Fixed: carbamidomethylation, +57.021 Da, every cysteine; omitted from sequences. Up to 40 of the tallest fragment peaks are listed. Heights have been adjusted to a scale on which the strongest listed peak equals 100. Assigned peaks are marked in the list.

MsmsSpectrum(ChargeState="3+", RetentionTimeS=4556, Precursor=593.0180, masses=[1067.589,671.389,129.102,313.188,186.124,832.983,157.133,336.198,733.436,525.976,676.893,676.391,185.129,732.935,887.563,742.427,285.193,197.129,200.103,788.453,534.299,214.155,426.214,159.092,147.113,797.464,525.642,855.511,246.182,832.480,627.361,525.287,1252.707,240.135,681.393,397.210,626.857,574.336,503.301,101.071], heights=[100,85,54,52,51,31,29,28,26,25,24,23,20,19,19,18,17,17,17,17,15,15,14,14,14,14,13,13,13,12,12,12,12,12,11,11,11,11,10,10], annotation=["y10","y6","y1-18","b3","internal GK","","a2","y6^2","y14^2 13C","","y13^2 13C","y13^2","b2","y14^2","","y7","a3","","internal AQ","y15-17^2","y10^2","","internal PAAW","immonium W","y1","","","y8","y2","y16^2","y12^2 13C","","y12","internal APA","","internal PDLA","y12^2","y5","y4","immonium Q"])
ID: IAQIVGKPDLAPAAWVK
Assignment confidence: 0.99
Lower-ranked matches: n/a
Theoretical neutral mass: 1776.0298 Da
Precursor error: +1.3 ppm
Explained intensity: 83%
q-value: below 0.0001
Neutral mass: 1776.032 Da
Residues the ladder does not order: G6-K7, P8-D9, A14-W15

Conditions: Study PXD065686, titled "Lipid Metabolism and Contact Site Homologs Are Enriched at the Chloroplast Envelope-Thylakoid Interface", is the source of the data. Sample from Lathyrus oleraceus. Protease used: trypsin. Instrument | Orbitrap Eclipse.